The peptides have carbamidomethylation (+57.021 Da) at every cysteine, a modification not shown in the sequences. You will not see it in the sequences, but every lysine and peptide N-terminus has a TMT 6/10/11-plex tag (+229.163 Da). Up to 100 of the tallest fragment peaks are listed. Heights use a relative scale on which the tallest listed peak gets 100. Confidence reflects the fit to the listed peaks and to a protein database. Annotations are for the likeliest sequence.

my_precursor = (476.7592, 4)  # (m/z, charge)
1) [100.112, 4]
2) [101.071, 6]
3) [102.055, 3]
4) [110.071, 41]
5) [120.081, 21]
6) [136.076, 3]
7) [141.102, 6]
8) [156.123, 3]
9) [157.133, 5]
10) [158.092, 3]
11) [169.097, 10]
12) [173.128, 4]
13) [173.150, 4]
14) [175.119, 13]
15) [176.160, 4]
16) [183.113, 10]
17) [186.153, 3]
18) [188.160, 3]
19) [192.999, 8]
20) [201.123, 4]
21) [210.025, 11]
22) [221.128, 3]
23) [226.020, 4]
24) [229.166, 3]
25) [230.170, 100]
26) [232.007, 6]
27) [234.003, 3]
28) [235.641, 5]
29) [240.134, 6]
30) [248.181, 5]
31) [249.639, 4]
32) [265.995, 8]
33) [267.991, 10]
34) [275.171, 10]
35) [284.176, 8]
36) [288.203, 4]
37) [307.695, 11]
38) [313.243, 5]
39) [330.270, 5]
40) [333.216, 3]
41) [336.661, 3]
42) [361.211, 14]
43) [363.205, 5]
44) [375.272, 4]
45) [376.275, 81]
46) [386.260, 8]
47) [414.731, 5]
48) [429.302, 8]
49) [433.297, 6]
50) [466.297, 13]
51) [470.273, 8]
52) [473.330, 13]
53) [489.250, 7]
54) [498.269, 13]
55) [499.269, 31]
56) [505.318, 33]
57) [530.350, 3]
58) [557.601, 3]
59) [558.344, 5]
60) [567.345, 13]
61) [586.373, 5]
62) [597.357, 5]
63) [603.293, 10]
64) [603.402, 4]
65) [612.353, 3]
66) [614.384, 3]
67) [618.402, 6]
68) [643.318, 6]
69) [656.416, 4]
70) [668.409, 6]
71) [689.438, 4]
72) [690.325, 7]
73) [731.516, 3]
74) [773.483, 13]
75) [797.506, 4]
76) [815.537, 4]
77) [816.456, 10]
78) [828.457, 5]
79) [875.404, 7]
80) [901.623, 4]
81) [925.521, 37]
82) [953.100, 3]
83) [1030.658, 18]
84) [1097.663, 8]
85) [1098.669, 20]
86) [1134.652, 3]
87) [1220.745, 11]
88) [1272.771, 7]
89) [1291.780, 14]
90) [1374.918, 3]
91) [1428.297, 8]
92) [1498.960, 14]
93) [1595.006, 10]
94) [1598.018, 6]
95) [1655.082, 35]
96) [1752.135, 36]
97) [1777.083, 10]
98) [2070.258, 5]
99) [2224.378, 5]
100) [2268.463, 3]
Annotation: 376.275 y1 | 505.318 y2 | 618.402 y3 | 689.438 y4 | 489.250 b3 | 603.293 b4 | 690.325 b5 | 875.404 b7 | 101.071 immonium Q | 102.055 immonium E | 230.170 intact tag
Rank 1: SDGNSQGATPAAIEK (99%)
Modified residues: only the fixed ones
Calculated mass: 1903.0053 Da
Precursor mass error: +1.3 ppm
Share of listed intensity explained: 26%
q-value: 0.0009
Taxon: Homo sapiens
Observed mass: 1903.008 Da
Cleavage: one end was not made by the enzyme
Order not shown by the fragments: S1-G3, Q6-G7, A8-A11

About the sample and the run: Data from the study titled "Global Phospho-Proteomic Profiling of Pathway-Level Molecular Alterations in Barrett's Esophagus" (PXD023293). Species of origin: Homo sapiens. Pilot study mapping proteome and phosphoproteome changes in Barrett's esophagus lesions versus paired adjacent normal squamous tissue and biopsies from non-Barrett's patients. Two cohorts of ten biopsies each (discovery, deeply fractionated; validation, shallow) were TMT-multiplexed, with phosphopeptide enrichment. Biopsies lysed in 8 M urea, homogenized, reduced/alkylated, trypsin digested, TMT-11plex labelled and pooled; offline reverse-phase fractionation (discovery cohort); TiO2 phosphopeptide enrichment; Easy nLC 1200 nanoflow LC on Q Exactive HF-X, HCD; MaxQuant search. Conditions of this sample: material: esophageal biopsy; multiplexed: Barrett's esophagus, paired adjacent normal and non-Barrett's control biopsies. The digest was prepared with trypsin. Mass spectrometer: Q Exactive HF-X. The software merged each recognised isotope cluster into one peak at charge 1.